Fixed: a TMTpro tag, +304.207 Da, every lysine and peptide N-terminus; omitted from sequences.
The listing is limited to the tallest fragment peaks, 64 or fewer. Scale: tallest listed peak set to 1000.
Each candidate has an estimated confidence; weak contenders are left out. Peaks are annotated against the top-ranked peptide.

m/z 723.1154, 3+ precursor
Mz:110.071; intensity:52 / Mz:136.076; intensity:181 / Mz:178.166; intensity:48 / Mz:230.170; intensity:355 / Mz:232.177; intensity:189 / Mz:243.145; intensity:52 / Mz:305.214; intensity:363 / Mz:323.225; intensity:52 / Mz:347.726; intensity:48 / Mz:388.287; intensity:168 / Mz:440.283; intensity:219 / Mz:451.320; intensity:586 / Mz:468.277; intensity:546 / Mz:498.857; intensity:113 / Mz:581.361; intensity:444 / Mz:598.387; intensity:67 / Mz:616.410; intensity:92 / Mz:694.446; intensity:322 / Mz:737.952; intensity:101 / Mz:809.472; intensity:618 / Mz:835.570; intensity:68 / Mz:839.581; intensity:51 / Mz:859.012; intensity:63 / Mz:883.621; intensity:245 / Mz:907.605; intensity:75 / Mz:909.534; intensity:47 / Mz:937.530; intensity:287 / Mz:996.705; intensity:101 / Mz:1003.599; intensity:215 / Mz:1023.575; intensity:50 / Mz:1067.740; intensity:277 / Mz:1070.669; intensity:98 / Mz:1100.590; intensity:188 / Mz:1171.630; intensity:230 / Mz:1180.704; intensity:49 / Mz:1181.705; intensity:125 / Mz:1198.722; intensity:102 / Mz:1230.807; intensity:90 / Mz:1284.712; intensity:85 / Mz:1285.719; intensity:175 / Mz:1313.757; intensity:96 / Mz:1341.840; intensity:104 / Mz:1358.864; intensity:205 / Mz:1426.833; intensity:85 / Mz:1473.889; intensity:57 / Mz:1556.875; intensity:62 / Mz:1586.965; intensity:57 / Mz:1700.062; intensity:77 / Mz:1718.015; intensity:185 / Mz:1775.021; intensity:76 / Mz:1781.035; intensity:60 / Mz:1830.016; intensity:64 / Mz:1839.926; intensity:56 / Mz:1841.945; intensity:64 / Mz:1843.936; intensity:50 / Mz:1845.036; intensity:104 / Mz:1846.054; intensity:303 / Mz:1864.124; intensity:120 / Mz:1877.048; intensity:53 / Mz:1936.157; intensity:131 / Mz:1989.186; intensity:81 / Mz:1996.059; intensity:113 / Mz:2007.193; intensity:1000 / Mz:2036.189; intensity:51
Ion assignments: 451.320 is y1 +K; 883.621 is y2 +K; 996.705 is y3 +L; 498.857 is y3^2; 1067.740 is y4 +A; 1230.807 is y5 +Y; 1358.864 is y6 +Q; 1473.889 is y7 +D; 1586.965 is y8 +L; 1700.062 is y9 +L; 468.277 is b1 +Y; 581.361 is b2 +L; 694.446 is b3 +L; 809.472 is b4 +D; 937.530 is b5 +Q; 1100.590 is b6 +Y; 1171.630 is b7 +A; 1284.712 is b8 +L; 859.012 is b9^2 +K; 1341.840 is y6-NH3; 440.283 is a1; 909.534 is a5; 136.076 is Y immonium; 305.214 is whole tag
Interpretation: YLLDQYALKK (99%)
Formula: C84[13C]21H170N16[15N]6O25
Calculated monoisotopic mass: 2166.3234 Da
Error: +0.4 ppm
Matched intensity: 52%
Measured neutral mass: 2166.324 Da
Stretches of unproven order: none

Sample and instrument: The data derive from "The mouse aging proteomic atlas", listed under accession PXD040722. The sample is from Mus musculus. Experimental condition: strain: C57BL/6J; genotype: wild type; mixed in run: ages 6, 15, 24 and 30 months. The proteins were cleaved with trypsin. The experiment used Orbitrap Fusion Lumos as its mass spectrometer.